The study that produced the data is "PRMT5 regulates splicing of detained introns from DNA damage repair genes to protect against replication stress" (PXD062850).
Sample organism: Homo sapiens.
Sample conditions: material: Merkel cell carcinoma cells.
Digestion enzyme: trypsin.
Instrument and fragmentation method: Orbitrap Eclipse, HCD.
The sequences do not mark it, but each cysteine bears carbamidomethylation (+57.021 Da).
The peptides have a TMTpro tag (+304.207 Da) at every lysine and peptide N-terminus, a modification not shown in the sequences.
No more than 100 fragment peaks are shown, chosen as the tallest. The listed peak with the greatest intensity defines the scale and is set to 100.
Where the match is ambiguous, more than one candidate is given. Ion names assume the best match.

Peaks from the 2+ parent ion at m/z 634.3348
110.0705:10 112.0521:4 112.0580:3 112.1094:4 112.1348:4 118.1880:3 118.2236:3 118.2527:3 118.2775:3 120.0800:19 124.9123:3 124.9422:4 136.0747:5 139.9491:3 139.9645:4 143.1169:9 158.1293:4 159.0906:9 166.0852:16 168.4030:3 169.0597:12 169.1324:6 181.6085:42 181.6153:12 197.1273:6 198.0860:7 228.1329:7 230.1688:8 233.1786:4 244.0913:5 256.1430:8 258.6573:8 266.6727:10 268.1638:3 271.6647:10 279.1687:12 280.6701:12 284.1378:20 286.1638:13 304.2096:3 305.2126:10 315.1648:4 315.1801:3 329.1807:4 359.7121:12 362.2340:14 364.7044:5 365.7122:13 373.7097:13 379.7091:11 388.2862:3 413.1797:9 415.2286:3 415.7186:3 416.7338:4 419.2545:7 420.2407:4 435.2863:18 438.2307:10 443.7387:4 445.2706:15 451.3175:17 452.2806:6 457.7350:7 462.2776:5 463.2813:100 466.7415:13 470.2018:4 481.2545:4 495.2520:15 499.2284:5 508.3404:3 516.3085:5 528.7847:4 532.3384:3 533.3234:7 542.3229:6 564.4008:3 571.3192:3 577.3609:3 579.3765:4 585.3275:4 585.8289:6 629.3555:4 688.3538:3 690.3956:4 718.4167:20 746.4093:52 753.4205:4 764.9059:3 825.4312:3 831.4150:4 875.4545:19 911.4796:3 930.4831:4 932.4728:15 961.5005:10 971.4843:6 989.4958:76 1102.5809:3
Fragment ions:
  166.09 y(1)
  279.17 y(2)
  362.23 b(1)
  463.28 b(2)
  746.41 b(4)
  875.45 b(5)
  932.47 b(6)
  989.50 b(7)
  1102.58 b(8)
  445.27 b(2)-H2O
  542.32 b(3)-H2O
  971.48 b(7)-H2O
  435.29 a(2)
  532.34 a(3)
  718.42 a(4)
  961.50 a(7)
  228.13 GGL internal
  244.09 EGG internal
  256.14 PW-CO internal
  284.14 PW internal
  413.18 PWE internal
  470.20 PWEG internal
  120.08 immonium F
  159.09 immonium W
  305.21 cleaved tag
Possible sequences:
  GTPWEGGLF, 0.99
Modified residues: only the fixed ones | Monoisotopic mass: 1266.6569 Da | Precursor error: -1.5 ppm | Cleavages seen: 7 of 8 | Precursor neutral mass: 1266.655 Da | Peptide ends: one end was not made by the enzyme | Stretches of unproven order: P3-W4